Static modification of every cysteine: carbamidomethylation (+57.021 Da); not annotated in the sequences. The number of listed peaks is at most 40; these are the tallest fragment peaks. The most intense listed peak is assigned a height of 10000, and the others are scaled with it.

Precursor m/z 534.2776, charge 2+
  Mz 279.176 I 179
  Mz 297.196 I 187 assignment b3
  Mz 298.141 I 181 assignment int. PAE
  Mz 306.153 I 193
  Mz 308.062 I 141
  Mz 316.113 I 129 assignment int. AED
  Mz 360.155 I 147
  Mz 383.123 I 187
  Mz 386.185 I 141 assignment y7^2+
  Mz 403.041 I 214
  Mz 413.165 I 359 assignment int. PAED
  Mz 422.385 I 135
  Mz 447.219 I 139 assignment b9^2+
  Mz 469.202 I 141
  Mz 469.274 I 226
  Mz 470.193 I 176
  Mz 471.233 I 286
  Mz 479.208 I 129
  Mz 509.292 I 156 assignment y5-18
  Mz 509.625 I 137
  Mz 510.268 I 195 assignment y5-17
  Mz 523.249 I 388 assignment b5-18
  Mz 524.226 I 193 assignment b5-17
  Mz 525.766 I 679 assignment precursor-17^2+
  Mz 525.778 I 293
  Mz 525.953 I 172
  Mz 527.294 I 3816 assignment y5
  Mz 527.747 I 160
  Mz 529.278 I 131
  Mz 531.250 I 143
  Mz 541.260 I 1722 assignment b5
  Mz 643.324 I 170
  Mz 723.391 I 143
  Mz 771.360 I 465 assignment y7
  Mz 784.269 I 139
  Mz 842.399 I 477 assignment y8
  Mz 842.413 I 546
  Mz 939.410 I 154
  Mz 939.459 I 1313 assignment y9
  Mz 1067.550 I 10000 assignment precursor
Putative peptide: KPAEDPPASR, 99%
Elemental formula: C45H74N14O16; Mass error: -0.1 ppm; Bond coverage: 5 of 9; Species: Caulobacter vibrioides; Observed mass: 1066.541 Da

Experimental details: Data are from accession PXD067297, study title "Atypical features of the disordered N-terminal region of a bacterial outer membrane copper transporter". Taxonomy: Caulobacter vibrioides NA1000. Conditions of this sample: strain: NA1000; medium: PYE. enzyme=trypsin. Analysis was carried out on timsTOF Pro.